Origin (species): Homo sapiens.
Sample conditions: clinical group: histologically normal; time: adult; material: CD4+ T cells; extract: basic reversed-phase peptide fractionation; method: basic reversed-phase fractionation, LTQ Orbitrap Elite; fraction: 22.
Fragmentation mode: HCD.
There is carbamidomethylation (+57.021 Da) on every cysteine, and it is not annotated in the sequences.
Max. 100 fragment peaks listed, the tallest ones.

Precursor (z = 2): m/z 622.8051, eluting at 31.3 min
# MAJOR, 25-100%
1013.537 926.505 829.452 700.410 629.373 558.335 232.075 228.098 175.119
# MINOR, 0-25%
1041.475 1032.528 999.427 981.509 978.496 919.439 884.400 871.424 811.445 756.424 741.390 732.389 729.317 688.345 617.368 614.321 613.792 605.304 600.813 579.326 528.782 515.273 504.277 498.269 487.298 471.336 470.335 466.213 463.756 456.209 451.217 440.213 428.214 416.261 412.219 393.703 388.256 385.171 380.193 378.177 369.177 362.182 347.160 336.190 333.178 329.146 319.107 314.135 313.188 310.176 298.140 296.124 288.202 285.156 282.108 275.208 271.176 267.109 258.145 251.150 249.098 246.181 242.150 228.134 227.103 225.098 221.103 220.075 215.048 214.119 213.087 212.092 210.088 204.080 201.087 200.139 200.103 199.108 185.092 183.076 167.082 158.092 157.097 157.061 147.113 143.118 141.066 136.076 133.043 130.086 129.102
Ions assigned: 926.505 [y9]; 700.410 [y7]; 1013.537 [y10]; 629.373 [y6]; 175.119 [y1]; 829.452 [y8]; 558.335 [y5]; 232.075 [b2]; 463.756 [y9^2]; 227.103 [int PE]; 296.124 [int SPE-18]; 298.140 [int PEA]; 487.298 [y4]; 199.108 [int PE-28]; 204.080 [a2]; 157.097 [int SP-28]; 416.261 [y3]; 314.135 [int SPE]; 319.107 [b3]; 185.092 [int SP]; 183.076 [int EA-18]; 369.177 [int PEAA]; 158.092 [y1-17]; 811.445 [y8-18]; 498.269 [y10-18^2]; 200.103 [int AQ]; 242.150 [int QL]; 313.188 [int AQL]; 288.202 [y2]; 385.171 [int SPEA]; 271.176 [y2-17]; 201.087 [int EA]; 214.119 [int AAA]; 167.082 [int SP-18]; 285.156 [int AAAA]; 133.043 [imm. C(cam)]; 440.213 [int PEAAA]
Ranking:
- ACSPEAAAAQLR (99%)
Chemical formula: C50H85N17O18S | Calculated mass: 1243.5979 Da | From protein: F-BAR domain only protein 1 (FCHO1, O14526) | Organism: Homo sapiens | Precursor neutral mass: 1243.596 Da